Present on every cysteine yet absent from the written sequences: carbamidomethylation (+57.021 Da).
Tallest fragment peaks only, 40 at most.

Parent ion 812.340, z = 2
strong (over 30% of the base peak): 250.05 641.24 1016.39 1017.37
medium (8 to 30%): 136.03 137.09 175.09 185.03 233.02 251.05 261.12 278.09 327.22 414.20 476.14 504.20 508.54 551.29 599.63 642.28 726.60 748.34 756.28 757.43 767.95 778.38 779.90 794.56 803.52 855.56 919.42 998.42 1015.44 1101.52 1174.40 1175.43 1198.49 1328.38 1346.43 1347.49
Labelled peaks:
185.03: y1
504.20: y4
641.24: y5
756.28: y6
919.42: y7
1016.39: y8
1174.40: y10
1346.43: y12
278.09: b2
998.42: y8-H2O
261.12: b2-NH3
250.05: a2
803.52: prec-H2O(2+)
136.03: Imm-Y
642.28: y5 iso1
1017.37: y8 iso1
1175.43: y10 iso1
1347.49: y12 iso1
Likeliest peptide: NYGDGTPYDHMTSR[Label:13C(6)15N(4)]
Assignment confidence: confident
Runners-up: none close
Mods: a heavy SILAC label on R14
Chemical formula: C61[13C]6H96N16[15N]4O25S
Protein: Transcription factor 4 (TCF4, P15884)
Protein's organism: Homo sapiens
Stretches of unproven order: N1-Y2, G3-D4, G5-T6, M11-S13

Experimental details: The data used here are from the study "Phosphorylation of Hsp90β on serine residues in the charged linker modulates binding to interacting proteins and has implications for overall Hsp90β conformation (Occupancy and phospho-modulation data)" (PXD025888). This one is from Homo sapiens. Mass spectrometer: Orbitrap Fusion. Fragments were measured at unit resolution, so match them within 0.5 m/z.